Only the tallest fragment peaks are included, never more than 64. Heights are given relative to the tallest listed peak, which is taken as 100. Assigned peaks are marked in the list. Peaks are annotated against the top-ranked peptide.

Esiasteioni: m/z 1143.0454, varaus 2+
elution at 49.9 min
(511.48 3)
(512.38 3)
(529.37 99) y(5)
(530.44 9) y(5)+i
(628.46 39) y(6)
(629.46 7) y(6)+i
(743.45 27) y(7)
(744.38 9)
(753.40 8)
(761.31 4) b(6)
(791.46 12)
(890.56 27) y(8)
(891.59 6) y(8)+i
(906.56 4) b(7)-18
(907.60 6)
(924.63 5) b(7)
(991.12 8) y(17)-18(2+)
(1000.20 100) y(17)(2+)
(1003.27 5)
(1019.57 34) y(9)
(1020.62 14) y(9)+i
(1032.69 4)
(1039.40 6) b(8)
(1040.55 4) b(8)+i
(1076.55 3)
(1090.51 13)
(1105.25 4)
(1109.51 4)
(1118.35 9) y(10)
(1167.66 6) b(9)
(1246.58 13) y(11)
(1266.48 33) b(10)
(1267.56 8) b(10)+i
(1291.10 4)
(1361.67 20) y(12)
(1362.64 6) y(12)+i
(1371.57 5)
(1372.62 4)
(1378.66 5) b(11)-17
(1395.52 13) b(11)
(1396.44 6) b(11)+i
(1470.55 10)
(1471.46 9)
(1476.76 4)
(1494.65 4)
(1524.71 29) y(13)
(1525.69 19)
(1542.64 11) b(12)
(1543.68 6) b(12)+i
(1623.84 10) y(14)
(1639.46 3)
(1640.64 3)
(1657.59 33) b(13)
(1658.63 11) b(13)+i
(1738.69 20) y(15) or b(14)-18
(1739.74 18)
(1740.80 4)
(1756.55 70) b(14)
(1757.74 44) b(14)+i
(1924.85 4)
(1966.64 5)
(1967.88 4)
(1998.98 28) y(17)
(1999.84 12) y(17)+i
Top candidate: (+57.02)-TQPYDVYDQVEFDVPIGSR
How sure: 70%
Not ruled out: another sequence or form (30%)

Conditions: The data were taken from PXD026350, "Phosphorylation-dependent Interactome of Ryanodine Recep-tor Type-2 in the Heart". In terms of species, the sample is from Mus musculus. The study maps proteins that bind the cardiac ryanodine receptor RyR2 in mouse ventricles and asks how phosphorylation at serine 2814 changes these interactions. Wild-type ventricular lysates were pulled down with anti-RyR2 antibody, IgG isotype control or beads only. Parallel anti-RyR2 pull-downs were done from wild-type, S2814A (non-phosphorylatable) and S2814D (phosphomimetic) knock-in mice. Recorded for this sample: material: heart ventricle lysate; treatment: no antibody (beads only). Digestion enzyme: trypsin. Note that the data were acquired on LTQ Orbitrap Discovery with CID fragmentation. Low-resolution MS/MS; allow 0.5 m/z on fragment masses.